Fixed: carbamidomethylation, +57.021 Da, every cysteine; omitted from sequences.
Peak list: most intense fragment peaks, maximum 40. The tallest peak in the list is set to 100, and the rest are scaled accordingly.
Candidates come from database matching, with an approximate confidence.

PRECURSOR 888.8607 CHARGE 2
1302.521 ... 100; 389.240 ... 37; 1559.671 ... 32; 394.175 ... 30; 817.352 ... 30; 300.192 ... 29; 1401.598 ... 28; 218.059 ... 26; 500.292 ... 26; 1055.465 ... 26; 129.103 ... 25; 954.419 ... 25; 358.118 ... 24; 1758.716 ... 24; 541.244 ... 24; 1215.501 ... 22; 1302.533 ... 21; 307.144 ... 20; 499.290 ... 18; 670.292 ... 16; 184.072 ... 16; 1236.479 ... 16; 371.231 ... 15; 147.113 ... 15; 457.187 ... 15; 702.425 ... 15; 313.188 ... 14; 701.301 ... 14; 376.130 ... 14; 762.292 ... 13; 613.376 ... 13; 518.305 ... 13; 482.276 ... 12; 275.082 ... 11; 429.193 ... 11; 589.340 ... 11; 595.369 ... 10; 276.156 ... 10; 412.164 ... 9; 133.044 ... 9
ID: GCGTVSCTHFEFSCK (prob. 0.99)
Modifications: only the fixed ones | Theoretical neutral mass: 1775.7066 Da | Mass error: +0.2 ppm | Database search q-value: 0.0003 | Organism: Nematostella vectensis | Residues whose order the peaks leave open: G1-C2
Annotation: y1-H2O at 129.103; Imm-C(cam) at 133.044; y1 at 147.113; b2 at 218.059; b3 at 275.082; y2 at 307.144; b4-H2O at 358.118; b4 at 376.130; y3 at 394.175; b5-H2O at 457.187; y4 at 541.244; y5 at 670.292; y11^2 at 701.301; y6 at 817.352; y7 at 954.419; y8 at 1055.465; y9 at 1215.501; b11 at 1236.479; y10 at 1302.521; y11 at 1401.598; y13 at 1559.671

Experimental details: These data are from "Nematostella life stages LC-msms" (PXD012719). Taxon: Nematostella vectensis. Digestion enzyme: trypsin. The mass spectrometer used for acquisition was Q Exactive. Fragment peaks have been charge-reduced to 1+ wherever their charge could be determined.